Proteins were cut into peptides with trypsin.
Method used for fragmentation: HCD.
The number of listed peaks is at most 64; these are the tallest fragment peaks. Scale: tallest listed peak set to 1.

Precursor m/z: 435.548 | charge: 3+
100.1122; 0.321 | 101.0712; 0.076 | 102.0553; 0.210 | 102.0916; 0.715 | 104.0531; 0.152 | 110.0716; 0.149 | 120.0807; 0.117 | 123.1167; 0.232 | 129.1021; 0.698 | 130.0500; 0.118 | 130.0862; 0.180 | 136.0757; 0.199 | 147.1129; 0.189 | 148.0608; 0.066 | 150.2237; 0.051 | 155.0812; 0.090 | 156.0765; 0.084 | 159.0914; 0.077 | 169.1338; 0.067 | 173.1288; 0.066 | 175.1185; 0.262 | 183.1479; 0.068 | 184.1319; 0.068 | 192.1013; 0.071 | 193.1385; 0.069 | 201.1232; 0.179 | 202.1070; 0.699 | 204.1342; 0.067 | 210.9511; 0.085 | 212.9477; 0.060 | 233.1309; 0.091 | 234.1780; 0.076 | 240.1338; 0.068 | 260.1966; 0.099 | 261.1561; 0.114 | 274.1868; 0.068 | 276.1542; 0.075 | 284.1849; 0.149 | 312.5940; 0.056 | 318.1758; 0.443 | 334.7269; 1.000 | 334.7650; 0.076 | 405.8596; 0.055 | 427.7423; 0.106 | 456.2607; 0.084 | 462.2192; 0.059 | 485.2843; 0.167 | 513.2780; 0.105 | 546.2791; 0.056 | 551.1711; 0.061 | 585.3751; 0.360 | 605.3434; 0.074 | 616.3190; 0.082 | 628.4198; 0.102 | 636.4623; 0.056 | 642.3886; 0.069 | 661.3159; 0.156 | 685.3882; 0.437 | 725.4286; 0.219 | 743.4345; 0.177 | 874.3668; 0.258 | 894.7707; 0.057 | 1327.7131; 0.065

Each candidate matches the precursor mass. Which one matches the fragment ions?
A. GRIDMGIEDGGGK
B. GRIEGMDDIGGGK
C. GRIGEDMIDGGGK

Result: B, GRIEGMDDIGGGK.

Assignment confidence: 0.99
Fragment ions:
mz,ion
147.1129,y1+
204.1342,y2+
261.1561,y3+
318.1758,y4+
661.3159,y7+
456.2607,b4+
513.2780,b5+
874.3668,b8+
129.1021,y1-H2O+
130.0862,y1-NH3+
485.2843,a5+
102.0553,E immonium
104.0531,M immonium